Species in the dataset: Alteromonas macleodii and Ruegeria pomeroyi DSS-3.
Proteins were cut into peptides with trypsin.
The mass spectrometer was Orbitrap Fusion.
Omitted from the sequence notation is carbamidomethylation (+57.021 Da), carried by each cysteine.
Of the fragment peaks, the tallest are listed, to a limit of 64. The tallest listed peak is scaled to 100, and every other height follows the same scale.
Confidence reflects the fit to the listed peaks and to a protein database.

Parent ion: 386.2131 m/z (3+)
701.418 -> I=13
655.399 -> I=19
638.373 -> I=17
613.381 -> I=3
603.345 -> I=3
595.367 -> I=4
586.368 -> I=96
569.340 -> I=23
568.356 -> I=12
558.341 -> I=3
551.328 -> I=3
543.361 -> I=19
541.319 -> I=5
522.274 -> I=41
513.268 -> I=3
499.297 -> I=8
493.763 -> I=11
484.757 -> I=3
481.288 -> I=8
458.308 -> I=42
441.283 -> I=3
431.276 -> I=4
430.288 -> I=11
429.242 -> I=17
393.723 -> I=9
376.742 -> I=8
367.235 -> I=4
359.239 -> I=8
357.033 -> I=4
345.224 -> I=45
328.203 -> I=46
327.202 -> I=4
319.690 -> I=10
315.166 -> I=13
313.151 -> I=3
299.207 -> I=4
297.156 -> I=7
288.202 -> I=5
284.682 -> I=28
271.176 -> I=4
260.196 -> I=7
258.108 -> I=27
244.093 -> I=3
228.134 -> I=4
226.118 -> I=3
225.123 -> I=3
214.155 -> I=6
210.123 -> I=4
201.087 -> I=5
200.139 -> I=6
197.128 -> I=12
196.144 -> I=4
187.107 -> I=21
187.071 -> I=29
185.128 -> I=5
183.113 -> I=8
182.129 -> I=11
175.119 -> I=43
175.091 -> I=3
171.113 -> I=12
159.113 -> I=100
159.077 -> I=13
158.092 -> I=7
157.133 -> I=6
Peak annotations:
175.12: y1 +R
558.34: y5
655.40: y6 +P
328.20: y6(2+)
393.72: y7(2+) +M
429.24: y8(2+) +A
493.76: y9(2+) +E
522.27: y10(2+) +G
171.11: b2 +LG
158.09: y1-17
541.32: y5-17
638.37: y6-17
319.69: y6-17(2+)
484.76: y9-18(2+)
513.27: y10-18(2+)
228.13: GGL internal
258.11: GEA internal
481.29: PGGLR internal
Candidates, best first:
- LGEAMPGGLRR, 98%
Theoretical neutral mass: 1155.6183 Da | Precursor error: -0.7 ppm | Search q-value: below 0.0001 | Protein's organism: Ruegeria pomeroyi | Observed mass: 1155.617 Da | Order not shown by the fragments: G7-R10
Probable co-eluting peptide: SVQIGIR (2+, m/z 386.74): b2 187.11, y2 288.20, b3 315.17, y3 345.22, y4 458.31, y5 586.37